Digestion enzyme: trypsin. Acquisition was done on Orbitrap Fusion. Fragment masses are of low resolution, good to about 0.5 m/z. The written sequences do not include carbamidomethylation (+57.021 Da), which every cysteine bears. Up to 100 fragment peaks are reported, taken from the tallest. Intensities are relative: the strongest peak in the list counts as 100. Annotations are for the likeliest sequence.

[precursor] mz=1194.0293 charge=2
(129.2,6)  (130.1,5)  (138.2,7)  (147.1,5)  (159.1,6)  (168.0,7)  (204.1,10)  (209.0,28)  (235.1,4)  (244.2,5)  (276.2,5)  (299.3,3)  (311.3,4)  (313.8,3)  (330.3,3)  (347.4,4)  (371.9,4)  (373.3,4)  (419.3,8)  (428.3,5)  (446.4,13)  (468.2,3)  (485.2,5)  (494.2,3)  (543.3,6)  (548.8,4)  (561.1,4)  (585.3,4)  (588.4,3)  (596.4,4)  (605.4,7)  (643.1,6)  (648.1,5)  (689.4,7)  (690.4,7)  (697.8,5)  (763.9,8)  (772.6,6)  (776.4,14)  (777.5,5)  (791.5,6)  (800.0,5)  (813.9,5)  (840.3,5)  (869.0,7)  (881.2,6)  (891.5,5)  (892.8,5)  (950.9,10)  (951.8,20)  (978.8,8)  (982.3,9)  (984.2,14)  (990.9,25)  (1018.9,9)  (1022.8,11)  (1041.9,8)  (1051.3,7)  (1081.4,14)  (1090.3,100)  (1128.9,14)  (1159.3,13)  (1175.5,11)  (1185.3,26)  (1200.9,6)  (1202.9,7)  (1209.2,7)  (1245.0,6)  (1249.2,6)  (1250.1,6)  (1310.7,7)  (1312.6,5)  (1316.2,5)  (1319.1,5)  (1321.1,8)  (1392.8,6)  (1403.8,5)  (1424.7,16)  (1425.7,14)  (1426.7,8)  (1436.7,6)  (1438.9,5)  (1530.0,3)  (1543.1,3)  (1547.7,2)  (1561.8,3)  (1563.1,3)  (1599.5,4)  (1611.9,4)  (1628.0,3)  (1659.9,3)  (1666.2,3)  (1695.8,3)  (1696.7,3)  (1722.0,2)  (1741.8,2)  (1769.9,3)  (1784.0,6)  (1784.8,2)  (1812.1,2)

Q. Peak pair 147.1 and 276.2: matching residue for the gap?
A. The residue mass of glutamate (E) is 129.0, which matches the gap of 129.1.

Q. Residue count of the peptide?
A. Peptide length = 22 residues.

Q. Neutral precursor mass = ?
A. The neutral mass is 2386.044 Da, from (m/z − 1.00728) × 2.

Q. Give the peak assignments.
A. 147.1 = y1 +K; 276.2 = y2 +E; 446.4 = y4 +GL; 689.4 = y7 +AGD; 776.4 = y8 +S; 1695.8 = y16; 1090.3 = y20++; 209.0 = b2 +AH; 419.3 = b4 +PL; 605.4 = b5 +W; 1611.9 = b14; 1769.9 = b16 +SA; 129.2 = y1-H2O; 428.3 = y4-H2O; 543.3 = y5-H2O; 990.9 = b19-H2O++; 1741.8 = a16; 1185.3 = parent-H2O++; 159.1 = imm W; 777.5 = y8 iso1; 1696.7 = y16 iso1

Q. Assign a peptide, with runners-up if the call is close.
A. AHPLWSGCSEEELDSAGDGLEK
Chance of being right: 0.99

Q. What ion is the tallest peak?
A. For m/z 1090.3, the assignment is y20++: the last 20 residues (PLWSGCSEEELDSAGDGLEK), charge 2+.

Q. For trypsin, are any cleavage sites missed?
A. No missed cleavages.

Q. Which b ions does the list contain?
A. b2, b4, b5, b14 and b16.

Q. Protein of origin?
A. Vacuolar protein sorting-associated protein 9A (VPS9A, Q9LT31), residues 63 to 84 (other genes whose proteins hold it: 1).